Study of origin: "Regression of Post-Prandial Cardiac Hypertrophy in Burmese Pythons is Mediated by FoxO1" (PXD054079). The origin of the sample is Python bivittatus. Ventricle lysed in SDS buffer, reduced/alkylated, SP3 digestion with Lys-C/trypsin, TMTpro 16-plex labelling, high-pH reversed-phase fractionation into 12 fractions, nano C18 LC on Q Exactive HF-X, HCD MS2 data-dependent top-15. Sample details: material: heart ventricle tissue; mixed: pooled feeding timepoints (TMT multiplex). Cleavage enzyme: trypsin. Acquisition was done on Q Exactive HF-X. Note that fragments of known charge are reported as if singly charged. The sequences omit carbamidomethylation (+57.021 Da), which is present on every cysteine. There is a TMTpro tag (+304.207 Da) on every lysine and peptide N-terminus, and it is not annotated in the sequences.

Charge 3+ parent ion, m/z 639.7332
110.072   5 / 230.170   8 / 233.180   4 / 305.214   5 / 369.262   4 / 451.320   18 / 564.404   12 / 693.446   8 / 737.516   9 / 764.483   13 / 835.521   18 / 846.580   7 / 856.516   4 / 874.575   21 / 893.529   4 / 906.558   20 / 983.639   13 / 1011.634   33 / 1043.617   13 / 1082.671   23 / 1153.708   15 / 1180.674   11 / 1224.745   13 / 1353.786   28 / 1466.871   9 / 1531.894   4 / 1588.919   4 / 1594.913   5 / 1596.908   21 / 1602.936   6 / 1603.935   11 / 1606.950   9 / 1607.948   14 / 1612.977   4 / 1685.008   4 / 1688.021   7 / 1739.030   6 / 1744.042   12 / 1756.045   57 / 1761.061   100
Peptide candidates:
1. KHHAAAEIK | 0.99
Mods: only the fixed ones
Formula: C68[13C]21H148N18[15N]6O21
Monoisotopic mass: 1916.1778 Da
Error: +0.0 ppm
Matched intensity: 51%
Organism: Python bivittatus
Labelled peaks: H immonium (110.072); intact tag (305.214); b1^2 (369.262); y1 (451.320); y2 (564.404); y3 (693.446); b1 (737.516); y4 (764.483); y5 (835.521); a2 (846.580); b2 (874.575); y6 (906.558); a3 (983.639); b3 (1011.634); y7 (1043.617); b4 (1082.671); b5 (1153.708); y8 (1180.674); b6 (1224.745); b7 (1353.786); b8 (1466.871)